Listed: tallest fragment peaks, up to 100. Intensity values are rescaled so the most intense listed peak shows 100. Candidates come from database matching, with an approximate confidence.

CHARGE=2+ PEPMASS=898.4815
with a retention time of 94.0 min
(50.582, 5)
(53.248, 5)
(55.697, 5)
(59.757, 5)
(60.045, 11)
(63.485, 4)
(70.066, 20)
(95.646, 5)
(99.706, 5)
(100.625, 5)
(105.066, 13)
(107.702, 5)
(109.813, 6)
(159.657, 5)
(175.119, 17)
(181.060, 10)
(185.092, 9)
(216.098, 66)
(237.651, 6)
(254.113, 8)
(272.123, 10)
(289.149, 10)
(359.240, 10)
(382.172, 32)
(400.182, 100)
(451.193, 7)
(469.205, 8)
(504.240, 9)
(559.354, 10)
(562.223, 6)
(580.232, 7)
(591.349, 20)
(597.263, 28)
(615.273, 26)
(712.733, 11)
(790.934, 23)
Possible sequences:
#1 SQPSSQPPLSLDSIAIR	0.90
PTMs: none; Elemental formula: C77H130N22O27; Calculated mass: 1794.9476 Da; Explained intensity: 75%; Bonds covered: 6 of 16; Organism: Cryptococcus neoformans; Observed mass: 1794.948 Da; Order not shown by the fragments: S1-Q2, P3-S4, S5-Q6, P7-D12, S13-I14, A15-I16
Peak labels: 60.045 a1, 70.066 imm. P, 175.119 y1, 185.092 internal PS, 216.098 b2, 254.113 internal PSS-H2O, 272.123 internal PSS, 359.240 y3, 382.172 b4-H2O, 400.182 b4, 469.205 b5-H2O, 559.354 y5, 591.349 y11++, 597.263 b6-H2O, 615.273 b6, 790.934 y15++

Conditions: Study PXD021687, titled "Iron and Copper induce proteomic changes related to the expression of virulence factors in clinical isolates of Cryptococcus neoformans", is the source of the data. Sample source (organism): Cryptococcus neoformans VNI. Sample details: strain: clinical isolate 2807 (VNI); material: cytoplasmic protein extract of yeast cells; medium: minimal medium. Peptides were produced with trypsin as the protease. Spectra were acquired on Q Exactive HF.